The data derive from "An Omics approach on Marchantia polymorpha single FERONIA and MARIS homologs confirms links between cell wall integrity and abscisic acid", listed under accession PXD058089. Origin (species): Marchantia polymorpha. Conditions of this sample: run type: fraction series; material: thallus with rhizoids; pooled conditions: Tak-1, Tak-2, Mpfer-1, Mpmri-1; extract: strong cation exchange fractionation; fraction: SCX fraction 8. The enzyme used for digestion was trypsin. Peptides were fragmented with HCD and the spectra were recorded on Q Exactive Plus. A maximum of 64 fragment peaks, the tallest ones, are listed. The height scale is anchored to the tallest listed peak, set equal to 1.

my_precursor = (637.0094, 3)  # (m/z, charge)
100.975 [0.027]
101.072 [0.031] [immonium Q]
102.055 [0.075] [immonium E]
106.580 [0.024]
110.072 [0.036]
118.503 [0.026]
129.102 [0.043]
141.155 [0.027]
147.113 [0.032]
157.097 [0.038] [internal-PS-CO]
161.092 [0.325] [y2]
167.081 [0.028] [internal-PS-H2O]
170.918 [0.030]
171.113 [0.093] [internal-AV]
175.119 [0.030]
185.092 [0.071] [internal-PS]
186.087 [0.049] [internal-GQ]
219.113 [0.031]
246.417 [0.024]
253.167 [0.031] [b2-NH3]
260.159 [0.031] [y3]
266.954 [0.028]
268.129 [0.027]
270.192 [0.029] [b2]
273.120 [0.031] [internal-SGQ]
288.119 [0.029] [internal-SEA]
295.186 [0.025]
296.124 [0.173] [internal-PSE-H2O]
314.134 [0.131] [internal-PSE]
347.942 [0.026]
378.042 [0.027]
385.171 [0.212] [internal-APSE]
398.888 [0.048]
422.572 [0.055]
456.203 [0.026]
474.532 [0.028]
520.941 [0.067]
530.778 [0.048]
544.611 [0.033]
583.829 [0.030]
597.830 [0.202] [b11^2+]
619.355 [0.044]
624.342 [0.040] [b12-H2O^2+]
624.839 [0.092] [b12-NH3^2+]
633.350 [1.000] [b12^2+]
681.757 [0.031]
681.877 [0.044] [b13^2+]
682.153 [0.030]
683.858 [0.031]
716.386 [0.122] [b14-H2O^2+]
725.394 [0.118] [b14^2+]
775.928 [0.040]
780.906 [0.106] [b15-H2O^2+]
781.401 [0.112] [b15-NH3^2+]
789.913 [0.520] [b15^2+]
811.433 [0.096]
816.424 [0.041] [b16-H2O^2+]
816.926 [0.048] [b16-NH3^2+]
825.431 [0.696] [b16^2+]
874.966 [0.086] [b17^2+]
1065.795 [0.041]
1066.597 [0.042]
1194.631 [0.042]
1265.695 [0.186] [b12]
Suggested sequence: LRKPVQESGQAAPSEAVAA
Confidence in the match: 0.90
Modified residues: none
Molecular formula: C81H137N25O28
Monoisotopic mass: 1908.0065 Da
Precursor mass error: -0.1 ppm
Matched intensity: 80%
Bonds covered: 8 of 18
From protein: Zeaxanthin epoxidase, chloroplastic (AXG93_2381s1240, A0A176VND1)
Residues: 689-707
Residues the ladder does not order: L1-R2, K3-A11